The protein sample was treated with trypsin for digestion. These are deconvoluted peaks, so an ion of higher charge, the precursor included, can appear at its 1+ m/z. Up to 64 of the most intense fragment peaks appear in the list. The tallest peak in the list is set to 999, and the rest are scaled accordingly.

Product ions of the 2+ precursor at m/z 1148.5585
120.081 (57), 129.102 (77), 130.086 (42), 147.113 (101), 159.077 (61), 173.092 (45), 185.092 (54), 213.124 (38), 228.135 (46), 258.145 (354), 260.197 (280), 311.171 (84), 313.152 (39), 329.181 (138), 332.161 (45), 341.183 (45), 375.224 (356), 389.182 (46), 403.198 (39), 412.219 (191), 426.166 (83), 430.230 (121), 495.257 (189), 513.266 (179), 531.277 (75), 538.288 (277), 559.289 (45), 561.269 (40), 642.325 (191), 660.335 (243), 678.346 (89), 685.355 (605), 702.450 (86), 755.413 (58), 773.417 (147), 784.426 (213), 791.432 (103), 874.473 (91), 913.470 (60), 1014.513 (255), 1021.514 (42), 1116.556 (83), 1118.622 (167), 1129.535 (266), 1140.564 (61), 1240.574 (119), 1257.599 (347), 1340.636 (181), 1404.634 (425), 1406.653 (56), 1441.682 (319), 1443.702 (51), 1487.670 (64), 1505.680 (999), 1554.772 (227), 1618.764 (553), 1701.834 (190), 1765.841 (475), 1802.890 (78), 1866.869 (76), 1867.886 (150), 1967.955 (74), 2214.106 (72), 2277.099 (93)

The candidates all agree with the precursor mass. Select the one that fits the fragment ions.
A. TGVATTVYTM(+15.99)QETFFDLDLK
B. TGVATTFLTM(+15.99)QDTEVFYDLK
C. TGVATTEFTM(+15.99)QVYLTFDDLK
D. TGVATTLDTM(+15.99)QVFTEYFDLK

The answer is B, TGVATTFLTM(+15.99)QDTEVFYDLK.

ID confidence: 0.99
Ion assignments:
- 147.113: y1
- 260.197: y2
- 375.224: y3
- 538.288: y4
- 685.355: y5
- 784.426: y6
- 913.470: y7
- 1014.513: y8
- 1129.535: y9
- 1257.599: y10
- 1404.634: y11
- 1505.680: y12
- 1618.764: y13
- 1765.841: y14
- 1866.869: y15
- 159.077: b2
- 258.145: b3
- 329.181: b4
- 430.230: b5
- 531.277: b6
- 678.346: b7
- 791.432: b8
- 129.102: y1-H2O
- 130.086: y1-NH3
- 1240.574: y10-NH3
- 1340.636: y11-CH4SO
- 1441.682: y12-CH4SO
- 1487.670: y12-H2O
- 1554.772: y13-CH4SO
- 1701.834: y14-CH4SO
- 1802.890: y15-CH4SO
- 311.171: b4-H2O
- 412.219: b5-H2O
- 513.266: b6-H2O
- 660.335: b7-H2O
- 773.417: b8-H2O
- 874.473: b9-H2O
- 1116.556: precursor-CH4SO++
- 173.092: internal-AT
- 228.135: internal-GVA
- 426.166: internal-FYD
- 120.081: imm(F)
- 1867.886: y15 13C